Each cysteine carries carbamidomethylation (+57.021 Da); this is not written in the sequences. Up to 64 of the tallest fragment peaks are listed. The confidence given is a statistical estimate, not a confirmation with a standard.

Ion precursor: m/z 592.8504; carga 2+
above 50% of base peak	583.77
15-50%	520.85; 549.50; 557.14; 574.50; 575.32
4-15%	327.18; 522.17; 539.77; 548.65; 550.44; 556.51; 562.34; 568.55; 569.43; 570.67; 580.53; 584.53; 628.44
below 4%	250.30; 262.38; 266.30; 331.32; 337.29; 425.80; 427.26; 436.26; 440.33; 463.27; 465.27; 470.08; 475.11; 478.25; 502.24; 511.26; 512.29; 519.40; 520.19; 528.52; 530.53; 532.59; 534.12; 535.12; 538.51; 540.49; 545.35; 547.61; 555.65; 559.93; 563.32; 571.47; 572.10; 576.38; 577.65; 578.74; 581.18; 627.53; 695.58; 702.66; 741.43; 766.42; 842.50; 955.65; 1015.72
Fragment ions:
* 628.44 = y5
* 741.43 = y6 +I
* 842.50 = y7 +T
* 557.14 = b5
* 427.26 = b4-NH3
* 583.77 = precursor-H2O 2+
Top hit: QTLTIYQALK[Label:13C(6)], 0.99
Calculated monoisotopic mass: 1183.6908 Da
Precursor mass error: -3.8 ppm
Matched intensity: 37%
Cleavages seen: 3 of 9
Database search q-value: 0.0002
Organism: Mus musculus

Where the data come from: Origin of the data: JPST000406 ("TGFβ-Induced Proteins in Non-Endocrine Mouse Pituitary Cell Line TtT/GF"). The biological material was derived from Mus musculus. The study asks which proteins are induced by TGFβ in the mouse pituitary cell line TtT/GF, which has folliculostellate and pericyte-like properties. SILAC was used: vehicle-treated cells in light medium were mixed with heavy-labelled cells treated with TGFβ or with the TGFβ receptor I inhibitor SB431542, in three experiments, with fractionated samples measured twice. Sample conditions: strain: TtT/GF; material: cultured cells; silac mix: vehicle (light) and TGFβ (heavy); fraction: fraction 20. Digestion protease: trypsin. Data were collected on LTQ Orbitrap. Expect fragment mass errors of up to 0.5 m/z.